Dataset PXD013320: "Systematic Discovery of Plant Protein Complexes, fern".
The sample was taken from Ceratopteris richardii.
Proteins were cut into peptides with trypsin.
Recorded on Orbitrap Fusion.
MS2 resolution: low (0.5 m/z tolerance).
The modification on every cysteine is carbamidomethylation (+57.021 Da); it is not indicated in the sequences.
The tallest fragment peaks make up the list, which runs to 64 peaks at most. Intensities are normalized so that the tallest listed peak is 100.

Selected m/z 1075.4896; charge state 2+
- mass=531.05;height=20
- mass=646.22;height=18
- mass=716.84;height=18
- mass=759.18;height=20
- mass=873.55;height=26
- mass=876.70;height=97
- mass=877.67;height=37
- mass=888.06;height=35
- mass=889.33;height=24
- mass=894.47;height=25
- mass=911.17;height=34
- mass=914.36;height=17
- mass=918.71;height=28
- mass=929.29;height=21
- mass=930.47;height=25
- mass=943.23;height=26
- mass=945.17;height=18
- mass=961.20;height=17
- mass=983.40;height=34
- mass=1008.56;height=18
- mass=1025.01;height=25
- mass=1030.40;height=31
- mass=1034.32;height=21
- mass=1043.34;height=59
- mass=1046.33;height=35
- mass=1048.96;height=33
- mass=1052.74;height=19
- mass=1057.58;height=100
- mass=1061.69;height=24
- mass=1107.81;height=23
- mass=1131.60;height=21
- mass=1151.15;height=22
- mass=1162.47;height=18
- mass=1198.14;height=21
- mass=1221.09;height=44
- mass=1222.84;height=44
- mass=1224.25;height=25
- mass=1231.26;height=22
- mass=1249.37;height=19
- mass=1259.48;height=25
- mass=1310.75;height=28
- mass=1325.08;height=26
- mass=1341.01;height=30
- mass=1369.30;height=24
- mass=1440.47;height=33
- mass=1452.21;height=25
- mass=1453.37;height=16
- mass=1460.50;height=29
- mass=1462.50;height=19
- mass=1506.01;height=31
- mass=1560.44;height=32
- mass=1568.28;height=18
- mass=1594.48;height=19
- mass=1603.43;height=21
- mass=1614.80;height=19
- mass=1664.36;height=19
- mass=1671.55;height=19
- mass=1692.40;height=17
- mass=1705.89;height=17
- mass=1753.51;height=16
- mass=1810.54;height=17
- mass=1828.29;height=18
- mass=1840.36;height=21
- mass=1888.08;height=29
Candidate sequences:
1. YM[Oxidation]SPSEAM[Oxidation]EYGILDGVIDK [60%]
Neutral mass: 2148.965 Da
Peak labels: 646.22 [y6+] | 759.18 [y7+] | 876.70 [y16++] | 929.29 [b8+]